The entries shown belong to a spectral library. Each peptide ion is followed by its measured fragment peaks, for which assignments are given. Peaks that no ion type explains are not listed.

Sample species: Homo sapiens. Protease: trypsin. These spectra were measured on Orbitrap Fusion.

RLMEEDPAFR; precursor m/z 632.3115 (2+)
490.277; 100 y4+ | 774.345; 87 b6+ | 757.319; 13 b6-NH3+ | 175.119; 11 y1+ | 623.799; 10 parent-NH3++ | 942.436; 6 b8+ | 473.250; 5 y4-NH3+ | 659.319; 4 b5+ | 305.161; 4 y2-NH3+ | 1107.513; 4 y9+ |
1089.504; 3 b9+ | 120.081; 3 immonium F | 1061.508; 3 a9+ | 530.276; 3 b4+ | 157.108; 3 y1-H2O+ | 994.430; 2 y8+ | 472.267; 2 y4-H2O+ | 914.440; 2 a8+ | 623.308; 1 parent-H2O++ | 642.289; 1 b5-NH3+ |
734.350; 1 y6+ | 605.306; 1 y5+ | 169.097; 1 internal PA | 863.387; 1 y7+ | 513.249; 1 b4-NH3+ | 253.166; 1 b2-NH3+ | 322.187; 1 y2+ | 316.165; 1 internal PAF | 756.336; 1 b6-H2O+
Estimated confidence: high